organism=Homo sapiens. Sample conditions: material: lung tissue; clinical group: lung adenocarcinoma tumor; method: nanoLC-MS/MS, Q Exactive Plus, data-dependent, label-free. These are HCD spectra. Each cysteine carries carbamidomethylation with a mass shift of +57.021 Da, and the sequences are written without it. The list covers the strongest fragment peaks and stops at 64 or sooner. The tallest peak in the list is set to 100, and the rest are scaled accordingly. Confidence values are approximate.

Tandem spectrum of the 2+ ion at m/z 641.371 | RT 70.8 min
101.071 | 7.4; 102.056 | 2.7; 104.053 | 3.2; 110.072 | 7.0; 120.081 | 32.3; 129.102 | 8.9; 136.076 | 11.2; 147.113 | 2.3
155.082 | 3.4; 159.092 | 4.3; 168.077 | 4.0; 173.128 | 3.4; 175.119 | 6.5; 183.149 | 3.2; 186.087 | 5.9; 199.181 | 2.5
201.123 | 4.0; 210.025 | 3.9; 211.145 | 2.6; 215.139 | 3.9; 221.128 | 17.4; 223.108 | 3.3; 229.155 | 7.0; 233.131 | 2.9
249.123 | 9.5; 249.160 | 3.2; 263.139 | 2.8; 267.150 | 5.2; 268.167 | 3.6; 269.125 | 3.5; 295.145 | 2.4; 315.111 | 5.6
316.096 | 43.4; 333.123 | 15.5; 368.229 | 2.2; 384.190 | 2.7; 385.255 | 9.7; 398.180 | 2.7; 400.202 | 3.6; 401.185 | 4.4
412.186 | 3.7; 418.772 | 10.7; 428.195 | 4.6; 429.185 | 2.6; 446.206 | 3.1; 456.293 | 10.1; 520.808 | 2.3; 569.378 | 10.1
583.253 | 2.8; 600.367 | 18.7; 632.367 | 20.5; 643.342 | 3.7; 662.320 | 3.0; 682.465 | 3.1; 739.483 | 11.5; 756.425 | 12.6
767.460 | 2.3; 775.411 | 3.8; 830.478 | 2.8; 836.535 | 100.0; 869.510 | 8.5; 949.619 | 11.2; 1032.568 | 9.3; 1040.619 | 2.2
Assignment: QGM(ox)LPGLLAPLR
Probability: 99%
Modified residues: oxidation on M3; Molecular formula: C57H100N16O15S; Precursor neutral mass: 1280.727 Da; Residues the ladder does not order: Q1-G2, P10-L11
Ions assigned: a1 101.071, immonium M 104.053, int PG 155.082, b2-H2O 168.077, y1 175.119, int LP-CO 183.149, b2 186.087, int LP 211.145, int LPG 268.167, b3-CH4SO 269.125, b3-H2O 315.111, b3-NH3 316.096, b3 333.123, y3-NH3 368.229, y3 385.255, y8++ 418.772, b4-H2O 428.195, b4-NH3 429.185, b4 446.206, y4 456.293, y5 569.378, b6-NH3 583.253, precursor-H2O++ 632.367, y6 682.465, y7 739.483, y8 836.535, y9 949.619